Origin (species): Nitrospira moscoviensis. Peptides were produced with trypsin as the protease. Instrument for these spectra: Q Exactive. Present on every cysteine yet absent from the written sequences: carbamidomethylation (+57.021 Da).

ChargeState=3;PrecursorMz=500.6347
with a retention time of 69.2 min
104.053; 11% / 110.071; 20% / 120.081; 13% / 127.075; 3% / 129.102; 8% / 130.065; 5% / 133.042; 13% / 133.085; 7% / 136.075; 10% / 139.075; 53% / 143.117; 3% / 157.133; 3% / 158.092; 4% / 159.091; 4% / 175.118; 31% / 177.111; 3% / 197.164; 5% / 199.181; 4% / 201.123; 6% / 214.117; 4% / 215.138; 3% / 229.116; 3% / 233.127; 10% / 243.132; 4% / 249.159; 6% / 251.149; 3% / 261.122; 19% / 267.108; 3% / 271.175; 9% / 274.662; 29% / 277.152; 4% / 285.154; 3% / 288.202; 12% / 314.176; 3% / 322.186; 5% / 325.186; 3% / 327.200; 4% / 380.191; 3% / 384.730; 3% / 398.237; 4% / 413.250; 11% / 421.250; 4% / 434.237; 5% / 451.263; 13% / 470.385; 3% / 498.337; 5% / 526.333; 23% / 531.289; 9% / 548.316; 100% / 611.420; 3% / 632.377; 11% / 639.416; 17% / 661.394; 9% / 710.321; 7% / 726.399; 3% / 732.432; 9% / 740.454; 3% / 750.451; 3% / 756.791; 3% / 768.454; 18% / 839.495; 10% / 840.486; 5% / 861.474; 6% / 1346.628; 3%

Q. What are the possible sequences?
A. KANVLIEALPYIR
Certainty: secure

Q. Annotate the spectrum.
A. immonium Y (136.075), y1-17 (158.092), y1 (175.118), internal NV (214.117), internal IE-28 (215.138), internal PY-28 (233.127), internal IE (243.132), internal YI-28 (249.159), internal PY (261.122), y2-17 (271.175), y4(2+) (274.662), internal YI (277.152), internal ANV (285.154), y2 (288.202), b3 (314.176), internal NVL (327.200), b7(2+) (384.730), internal ANVL (398.237), b4 (413.250), y3-17 (434.237), y3 (451.263), a5 (498.337), b5 (526.333), y4-17 (531.289), y4 (548.316), a6 (611.420), b6 (639.416), y5 (661.394), y6 (732.432), b7-18 (750.451), b7 (768.454), b8 (839.495), y7 (861.474)

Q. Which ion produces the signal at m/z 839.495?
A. The ion observed at m/z 839.495 is b8. It represents the first 8 residues (KANVLIEA), charge 1+.

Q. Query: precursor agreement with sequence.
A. By calculation the m/z is 500.6363, which means an error of -3.2 ppm.